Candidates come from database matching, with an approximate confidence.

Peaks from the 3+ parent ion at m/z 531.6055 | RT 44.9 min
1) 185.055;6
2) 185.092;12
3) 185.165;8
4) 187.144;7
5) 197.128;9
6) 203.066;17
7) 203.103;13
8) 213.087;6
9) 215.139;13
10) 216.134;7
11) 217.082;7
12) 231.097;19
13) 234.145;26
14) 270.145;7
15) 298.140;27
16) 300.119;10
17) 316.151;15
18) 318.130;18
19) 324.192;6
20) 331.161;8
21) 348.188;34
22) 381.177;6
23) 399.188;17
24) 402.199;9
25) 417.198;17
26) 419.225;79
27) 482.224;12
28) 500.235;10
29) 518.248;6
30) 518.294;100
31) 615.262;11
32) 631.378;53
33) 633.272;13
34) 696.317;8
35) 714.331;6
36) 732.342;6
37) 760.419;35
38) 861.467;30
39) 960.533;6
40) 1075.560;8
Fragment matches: 234.15 [y2+] | 348.19 [y3+] | 419.23 [y4+] | 518.29 [y5+] | 631.38 [y6+] | 760.42 [y7+] | 861.47 [y8+] | 960.53 [y9+] | 1075.56 [y10+] | 203.07 [b2+] | 316.15 [b3+] | 417.20 [b4+] | 518.25 [b5+] | 633.27 [b6+] | 732.34 [b7+] | 216.13 [y2-H2O+] | 331.16 [y3-NH3+] | 402.20 [y4-NH3+] | 185.06 [b2-H2O+] | 298.14 [b3-H2O+] | 399.19 [b4-H2O+] | 500.24 [b5-H2O+] | 615.26 [b6-H2O+] | 714.33 [b7-H2O+] | 185.09 [internal TT-H2O] | 187.14 [internal LT-CO] | 197.13 [internal LT-H2O] | 203.10 [internal TT] | 213.09 [internal TE-H2O] | 215.14 [internal LT] | 217.08 [internal TD] | 231.10 [internal TE] | 300.12 [internal TTD-H2O] | 318.13 [internal TTD]
Matches:
1. DSLTTDVTEIVANSK (confidence 0.99)
Elemental formula: C66H113N17O28
Precursor mass error: +0.4 ppm
Share of listed intensity explained: 93%
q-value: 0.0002
Source protein: Ribonuclease G (cafA, Q8KAA6)
Location: 280-294
Observed mass: 1591.795 Da

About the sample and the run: The origin of the sample is Chlorobaculum tepidum TLS. Digestion protease: trypsin. For these spectra the fragmentation method was HCD.